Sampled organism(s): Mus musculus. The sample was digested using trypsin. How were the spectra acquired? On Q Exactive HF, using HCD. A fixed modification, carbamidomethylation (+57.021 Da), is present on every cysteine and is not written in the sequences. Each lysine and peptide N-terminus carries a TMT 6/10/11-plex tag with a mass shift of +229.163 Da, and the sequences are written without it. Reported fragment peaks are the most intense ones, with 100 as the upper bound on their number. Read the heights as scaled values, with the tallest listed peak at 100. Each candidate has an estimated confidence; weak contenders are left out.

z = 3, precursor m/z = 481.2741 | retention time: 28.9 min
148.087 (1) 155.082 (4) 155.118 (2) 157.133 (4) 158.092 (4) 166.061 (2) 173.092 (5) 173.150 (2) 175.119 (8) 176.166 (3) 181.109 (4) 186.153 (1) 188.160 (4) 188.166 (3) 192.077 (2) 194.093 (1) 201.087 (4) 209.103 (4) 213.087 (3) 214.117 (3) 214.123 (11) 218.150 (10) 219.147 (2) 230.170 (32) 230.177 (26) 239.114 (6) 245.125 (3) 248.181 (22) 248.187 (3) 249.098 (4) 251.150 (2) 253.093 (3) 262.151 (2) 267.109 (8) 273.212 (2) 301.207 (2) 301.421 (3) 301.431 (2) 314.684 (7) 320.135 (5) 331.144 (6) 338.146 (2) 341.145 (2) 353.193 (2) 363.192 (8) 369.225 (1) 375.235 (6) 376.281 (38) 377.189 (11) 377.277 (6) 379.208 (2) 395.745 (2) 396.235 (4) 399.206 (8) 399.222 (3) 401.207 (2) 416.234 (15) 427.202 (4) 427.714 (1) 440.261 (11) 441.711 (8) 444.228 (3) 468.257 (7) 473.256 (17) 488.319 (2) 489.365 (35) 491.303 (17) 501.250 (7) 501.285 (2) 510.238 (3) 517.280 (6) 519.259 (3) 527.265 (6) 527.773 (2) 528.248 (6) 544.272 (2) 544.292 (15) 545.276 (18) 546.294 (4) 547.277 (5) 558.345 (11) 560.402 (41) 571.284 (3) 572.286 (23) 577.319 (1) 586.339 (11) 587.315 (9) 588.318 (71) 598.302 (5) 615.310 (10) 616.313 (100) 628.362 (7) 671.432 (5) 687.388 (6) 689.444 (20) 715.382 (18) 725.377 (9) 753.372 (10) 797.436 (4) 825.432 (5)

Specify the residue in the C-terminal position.
That is lysine (K).

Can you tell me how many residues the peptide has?
The peptide is 9 residues long.

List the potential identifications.
* ADGLEVHDK | 99%

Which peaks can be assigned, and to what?
230.170 intact tag, 273.212 a1, 301.207 b1, 314.684 y3 2+, 416.234 b2, 473.256 b3, 491.303 y2, 558.345 a4, 586.339 b4, 628.362 y3, 687.388 a5, 715.382 b5

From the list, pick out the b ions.
b1, b2, b3, b4 and b5.

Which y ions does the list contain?
y2 and y3.

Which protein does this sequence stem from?
PDZ domain containing RING finger 4 (Pdzrn4, E9PUZ9), residues 251 to 259.

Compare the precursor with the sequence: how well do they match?
Referenced to the computed m/z of 481.2732, the error is +1.8 ppm.